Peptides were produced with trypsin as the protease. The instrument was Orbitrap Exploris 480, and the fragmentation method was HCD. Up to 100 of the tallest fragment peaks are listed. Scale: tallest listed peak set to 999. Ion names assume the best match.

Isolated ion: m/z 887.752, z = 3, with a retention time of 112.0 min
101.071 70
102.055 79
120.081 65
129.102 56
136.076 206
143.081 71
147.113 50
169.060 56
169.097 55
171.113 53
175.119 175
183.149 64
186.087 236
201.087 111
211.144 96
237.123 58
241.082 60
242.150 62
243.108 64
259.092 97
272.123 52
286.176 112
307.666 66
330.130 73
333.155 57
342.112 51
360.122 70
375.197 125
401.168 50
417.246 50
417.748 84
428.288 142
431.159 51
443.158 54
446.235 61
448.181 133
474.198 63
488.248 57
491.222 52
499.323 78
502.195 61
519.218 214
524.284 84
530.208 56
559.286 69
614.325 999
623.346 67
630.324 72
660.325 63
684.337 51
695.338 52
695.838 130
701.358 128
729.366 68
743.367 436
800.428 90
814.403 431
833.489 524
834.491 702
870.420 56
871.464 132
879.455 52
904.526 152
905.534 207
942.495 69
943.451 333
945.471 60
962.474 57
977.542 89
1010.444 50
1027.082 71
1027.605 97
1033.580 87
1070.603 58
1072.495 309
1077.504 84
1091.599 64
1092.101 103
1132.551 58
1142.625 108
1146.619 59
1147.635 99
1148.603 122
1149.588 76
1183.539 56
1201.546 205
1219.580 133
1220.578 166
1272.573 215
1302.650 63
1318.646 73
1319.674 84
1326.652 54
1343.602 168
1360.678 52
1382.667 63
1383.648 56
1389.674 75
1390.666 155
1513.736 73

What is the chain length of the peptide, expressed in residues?
26 amino acid residues.

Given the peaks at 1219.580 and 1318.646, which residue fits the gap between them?
gap=99.066; residue=valine (V); residue mass=99.068

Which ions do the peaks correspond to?
y1 +R at 175.119 | y3 +AE at 375.197 | y4 +A at 446.235 | y6 +PA at 614.325 | y6^2 at 307.666 | y7 +E at 743.367 | y8 +A at 814.403 | y9 +E at 943.451 | y10 +E at 1072.495 | y11 +E at 1201.546 | y12 +A at 1272.573 | y13 +A at 1343.602 | y15 +AV at 1513.736 | b2 +AN at 186.087 | b3 +F at 333.155 | b4 +D at 448.181 | b5 +A at 519.218 | b7 +PI at 729.366 | b10 +YNA at 1077.504 | b12 +AA at 1219.580 | b13 +V at 1318.646 | b14 +A at 1389.674 | y11-H2O at 1183.539 | b2-NH3 at 169.060 | b4-NH3 at 431.159 | b5-NH3 at 502.195 | a5 at 491.222 | a7 at 701.358 | int(AA) at 143.081 | int(AP) at 169.097 | int(AV) at 171.113 | int(PI-CO) at 183.149 | int(AE) at 201.087 | int(PI) at 211.144 | int(EE-H2O) at 241.082 | int(AAV) at 242.150 | int(EE) at 259.092 | int(AAE) at 272.123 | int(AEE) at 330.130 | int(AAEE) at 401.168 | int(PIYN) at 488.248 | int(PIYNA) at 559.286 | int(PIYNAA) at 630.324 | immonium E at 102.055 | immonium F at 120.081 | immonium Y at 136.076 | b12+i at 1220.578

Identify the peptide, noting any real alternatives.
ANFDAPIYNAAAVAAEEEAEPAAAER, 99%
Likely interfering peptide: ETM(ox)TEVYRPLYLNQAPLVFTTR [z=3] - y4 at 524.284 | y7 at 833.489 | y8 at 904.526 | y10 at 1146.619